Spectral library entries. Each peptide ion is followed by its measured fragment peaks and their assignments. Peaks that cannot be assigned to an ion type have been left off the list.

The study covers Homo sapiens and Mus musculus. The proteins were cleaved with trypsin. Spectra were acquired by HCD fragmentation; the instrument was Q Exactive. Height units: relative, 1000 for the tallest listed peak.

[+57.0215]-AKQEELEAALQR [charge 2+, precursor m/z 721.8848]
101.071	292 = a1
175.119	220 = y1
240.137	58 = b2-NH3
257.161	793 = b2
258.109	62 = int QE
286.151	49 = y2-NH3
303.178	106 = y2
367.209	81 = b3-H2O
368.193	69 = b3-NH3
385.219	295 = b3
387.152	48 = int QEE
416.263	115 = y3
434.213	62 = b7-H2O++
487.300	143 = y4
514.262	66 = b4
558.338	321 = y5
584.801	77 = y10-H2O++
643.305	59 = b5
657.855	364 = y11++
687.380	296 = y6
712.876	51 = precursor-H2O++
713.372	133 = precursor-NH3++
800.464	297 = y7
929.507	323 = y8
1040.535	46 = y9-H2O
1058.549	589 = y9
1168.596	165 = y10-H2O
1169.587	292 = y10-NH3
1186.608	1000 = y10
Match probability: 85%